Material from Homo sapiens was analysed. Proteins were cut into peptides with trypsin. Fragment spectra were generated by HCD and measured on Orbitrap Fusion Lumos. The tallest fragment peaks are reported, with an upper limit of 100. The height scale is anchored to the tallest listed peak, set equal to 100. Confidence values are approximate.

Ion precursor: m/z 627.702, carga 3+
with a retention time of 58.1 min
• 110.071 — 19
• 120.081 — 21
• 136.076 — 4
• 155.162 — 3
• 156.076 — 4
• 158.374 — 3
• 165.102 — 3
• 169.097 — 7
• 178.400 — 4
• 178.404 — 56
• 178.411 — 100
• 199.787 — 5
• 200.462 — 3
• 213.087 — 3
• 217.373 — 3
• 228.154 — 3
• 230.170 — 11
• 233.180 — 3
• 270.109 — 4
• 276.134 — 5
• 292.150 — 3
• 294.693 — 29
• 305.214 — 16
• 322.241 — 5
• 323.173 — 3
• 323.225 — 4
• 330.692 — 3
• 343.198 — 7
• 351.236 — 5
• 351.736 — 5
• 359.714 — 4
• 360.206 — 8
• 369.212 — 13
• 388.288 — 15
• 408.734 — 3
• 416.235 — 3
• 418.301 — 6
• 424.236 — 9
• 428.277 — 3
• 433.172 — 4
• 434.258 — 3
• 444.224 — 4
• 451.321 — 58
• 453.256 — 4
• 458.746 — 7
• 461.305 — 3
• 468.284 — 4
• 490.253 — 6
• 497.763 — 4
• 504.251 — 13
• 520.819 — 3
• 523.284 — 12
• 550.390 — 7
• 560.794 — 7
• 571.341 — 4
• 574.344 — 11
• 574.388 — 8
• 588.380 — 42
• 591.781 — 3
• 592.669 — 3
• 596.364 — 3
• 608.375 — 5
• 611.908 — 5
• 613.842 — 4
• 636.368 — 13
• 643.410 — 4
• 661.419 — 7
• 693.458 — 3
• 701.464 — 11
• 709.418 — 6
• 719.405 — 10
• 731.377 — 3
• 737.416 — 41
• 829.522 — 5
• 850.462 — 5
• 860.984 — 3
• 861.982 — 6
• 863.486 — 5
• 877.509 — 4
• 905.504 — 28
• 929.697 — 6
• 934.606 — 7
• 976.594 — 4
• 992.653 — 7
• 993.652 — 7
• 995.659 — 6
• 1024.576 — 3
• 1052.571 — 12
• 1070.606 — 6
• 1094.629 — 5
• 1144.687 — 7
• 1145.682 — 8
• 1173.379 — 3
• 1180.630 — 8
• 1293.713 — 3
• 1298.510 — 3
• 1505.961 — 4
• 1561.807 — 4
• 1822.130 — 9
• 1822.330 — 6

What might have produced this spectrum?
(tmtpro)-W(diox)ITPAFQIHK(tmtpro)
Assignment confidence: fairly confident, 90%

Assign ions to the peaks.
- 110.07: Imm-H
- 120.08: Imm-F
- 294.69: y2^2+
- 305.21: intact tag
- 351.24: y3^2+
- 444.22: internal PAFQ
- 451.32: y1
- 523.28: b1
- 588.38: y2
- 608.38: a2
- 636.37: b2
- 701.46: y3
- 709.42: a3
- 719.41: b3-H2O
- 737.42: b3
- 829.52: y4
- 877.51: a5
- 905.50: b5
- 976.59: y5
- 1024.58: a6
- 1052.57: b6
- 1144.69: y7
- 1145.68: y7 isotope
- 1180.63: b7
- 1293.71: b8

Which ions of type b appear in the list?
b1, b2, b3, b5, b6, b7 and b8.

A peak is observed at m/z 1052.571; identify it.
The signal at m/z 1052.571 corresponds to b6, namely the first 6 residues (WITPAF), charge 1+.

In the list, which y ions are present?
y1, y2, y3, y4, y5 and y7.